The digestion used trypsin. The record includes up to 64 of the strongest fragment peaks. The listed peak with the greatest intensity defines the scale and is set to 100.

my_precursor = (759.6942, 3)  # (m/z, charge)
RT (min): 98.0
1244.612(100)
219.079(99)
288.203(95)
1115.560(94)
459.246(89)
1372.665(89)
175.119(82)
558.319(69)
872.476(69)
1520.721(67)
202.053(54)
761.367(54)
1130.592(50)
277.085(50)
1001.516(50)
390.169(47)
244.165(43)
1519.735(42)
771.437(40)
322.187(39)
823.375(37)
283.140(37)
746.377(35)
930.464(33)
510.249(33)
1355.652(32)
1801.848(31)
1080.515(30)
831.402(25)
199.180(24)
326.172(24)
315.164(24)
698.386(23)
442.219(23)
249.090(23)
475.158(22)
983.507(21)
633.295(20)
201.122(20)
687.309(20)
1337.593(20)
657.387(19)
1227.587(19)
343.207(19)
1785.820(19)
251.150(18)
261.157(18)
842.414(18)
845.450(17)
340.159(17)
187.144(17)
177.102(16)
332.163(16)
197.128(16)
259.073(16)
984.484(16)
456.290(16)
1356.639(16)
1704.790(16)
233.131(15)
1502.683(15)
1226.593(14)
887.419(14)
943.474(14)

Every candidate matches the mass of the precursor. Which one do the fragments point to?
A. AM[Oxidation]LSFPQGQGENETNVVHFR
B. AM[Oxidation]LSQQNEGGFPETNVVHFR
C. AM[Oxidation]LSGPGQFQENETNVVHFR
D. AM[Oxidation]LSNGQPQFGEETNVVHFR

(C)
Matched b and y ions: 12 for A, 10 for B, 16 for C and 10 for D.

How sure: very high, 99%
Explained peaks:
y10: 1244.612
b2: 219.079
y9: 1115.560
y3: 459.246
y11: 1372.665
y1: 175.119
y4: 558.319
y7: 872.476
y8: 1001.516
y12: 1519.735
y6: 771.437
y2: 322.187
int(PGQ): 283.140
y11-NH3: 1355.652
y15: 1801.848
int(TNV): 315.164
y3-NH3: 442.219
y8-H2O: 983.507
int(LS): 201.122
int(PGQFQE): 687.309
y5: 657.387
y10-NH3: 1227.587
int(GPGQ): 340.159
b3: 332.163
y8-NH3: 984.484
y14: 1704.790
y12-NH3: 1502.683
y10-H2O: 1226.593
b9-H2O: 887.419